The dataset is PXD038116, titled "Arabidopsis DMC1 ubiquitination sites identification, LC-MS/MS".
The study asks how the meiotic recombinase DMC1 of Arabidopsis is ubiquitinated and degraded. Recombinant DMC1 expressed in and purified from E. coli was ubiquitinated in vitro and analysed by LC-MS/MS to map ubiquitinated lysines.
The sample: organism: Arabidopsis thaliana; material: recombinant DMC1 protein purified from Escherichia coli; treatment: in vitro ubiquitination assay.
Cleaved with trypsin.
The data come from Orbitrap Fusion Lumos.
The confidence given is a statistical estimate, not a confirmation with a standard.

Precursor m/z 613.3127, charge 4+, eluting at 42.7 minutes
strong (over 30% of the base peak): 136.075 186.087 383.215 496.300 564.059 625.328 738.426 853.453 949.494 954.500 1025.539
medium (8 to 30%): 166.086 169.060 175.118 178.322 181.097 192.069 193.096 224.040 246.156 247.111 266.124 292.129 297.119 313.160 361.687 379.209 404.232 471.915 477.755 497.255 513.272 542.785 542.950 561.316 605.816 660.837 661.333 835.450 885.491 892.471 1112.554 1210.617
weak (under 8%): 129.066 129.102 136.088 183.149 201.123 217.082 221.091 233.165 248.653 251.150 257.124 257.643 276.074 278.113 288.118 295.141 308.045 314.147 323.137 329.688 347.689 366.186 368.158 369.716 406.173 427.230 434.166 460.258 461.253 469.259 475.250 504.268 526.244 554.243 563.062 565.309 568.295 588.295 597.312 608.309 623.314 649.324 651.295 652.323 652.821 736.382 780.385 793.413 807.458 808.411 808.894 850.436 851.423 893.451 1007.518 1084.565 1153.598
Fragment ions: {"175.118": "y1 +R", "246.156": "y2 +A", "383.215": "y3 +H", "496.300": "y4 +I", "248.653": "y4++", "738.426": "y6 +IE", "369.716": "y6++", "853.453": "y7 +D", "427.230": "y7++", "954.500": "y8 +T", "477.755": "y8++", "1025.539": "y9 +A", "513.272": "y9++", "1153.598": "y10 +Q", "1210.617": "y11 +G", "605.816": "y11++", "247.111": "b2 +VM[Oxidation]", "497.255": "b4 +IH", "313.160": "b5++ +Q", "361.687": "b6++ +P", "835.450": "b7 +L", "892.471": "b8 +G", "949.494": "b9 +G", "475.250": "b9++", "1112.554": "b10 +Y", "649.324": "b12++ +QG", "366.186": "y3-NH3", "504.268": "y9-H2O++", "568.295": "y10-H2O++", "660.837": "y12-H2O++", "661.333": "y12-NH3++", "561.316": "b5-CH4SO", "885.491": "b9-CH4SO", "469.259": "a4", "807.458": "a7", "1084.565": "a10", "597.312": "precursor-CH4SO++++", "186.087": "QG internal", "193.096": "GY-CO internal", "217.082": "TD internal", "221.091": "GY internal", "251.150": "IH internal", "257.124": "GQA internal", "266.124": "HQ internal", "278.113": "GGY internal", "288.118": "ATD internal", "292.129": "YQ internal", "314.147": "QGQ internal", "379.209": "IHQ internal", "406.173": "GGYQ internal", "526.244": "M[Oxidation]IHQ internal", "136.075": "imm. Y"}
Putative peptide: VM[Oxidation]IHQPLGGYQGQATDIEIHAR
Certainty: secure, 99%
Modified residues: oxidation on M2; Monoisotopic mass: 2449.2172 Da; Precursor mass error: +1.8 ppm; Intensity explained: 65%; Precursor neutral mass: 2449.222 Da; Order not shown by the fragments: V1-M2, I3-H4, I17-E18